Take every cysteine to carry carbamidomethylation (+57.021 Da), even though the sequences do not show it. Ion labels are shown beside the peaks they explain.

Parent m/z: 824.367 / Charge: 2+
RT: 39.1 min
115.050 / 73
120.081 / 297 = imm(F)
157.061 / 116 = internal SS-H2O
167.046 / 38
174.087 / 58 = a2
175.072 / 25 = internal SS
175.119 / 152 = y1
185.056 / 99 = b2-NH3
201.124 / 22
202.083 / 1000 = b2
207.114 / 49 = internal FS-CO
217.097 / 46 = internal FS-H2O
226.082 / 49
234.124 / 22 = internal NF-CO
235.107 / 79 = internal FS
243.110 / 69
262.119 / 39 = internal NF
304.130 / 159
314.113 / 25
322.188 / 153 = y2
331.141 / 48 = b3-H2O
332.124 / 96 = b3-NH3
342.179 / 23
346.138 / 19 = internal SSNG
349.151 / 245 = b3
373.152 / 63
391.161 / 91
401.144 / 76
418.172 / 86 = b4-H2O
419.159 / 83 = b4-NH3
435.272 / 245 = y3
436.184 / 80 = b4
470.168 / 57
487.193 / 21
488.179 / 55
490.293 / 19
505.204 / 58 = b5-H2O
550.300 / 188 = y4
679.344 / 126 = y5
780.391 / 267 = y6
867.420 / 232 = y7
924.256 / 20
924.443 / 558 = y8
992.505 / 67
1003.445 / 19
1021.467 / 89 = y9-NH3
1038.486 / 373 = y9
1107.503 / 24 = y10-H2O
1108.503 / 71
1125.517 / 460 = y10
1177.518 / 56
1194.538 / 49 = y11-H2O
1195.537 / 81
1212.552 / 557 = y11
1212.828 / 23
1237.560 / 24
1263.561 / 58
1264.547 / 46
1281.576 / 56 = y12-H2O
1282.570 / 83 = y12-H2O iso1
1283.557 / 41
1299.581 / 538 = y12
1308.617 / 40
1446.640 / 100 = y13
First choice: SNFSSSNGSTEDLFR
Chance of being right: 0.99
Could also be: n/a
Explained intensity: 83%
Bond coverage: 13 of 14
Protein match: Rab11 family-interacting protein 4 (RAB11FIP4, Q86YS3)
Residues: 316-330
Order taken from the database: S1-N2

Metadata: This sample is of Homo sapiens origin. The fragments were produced by HCD.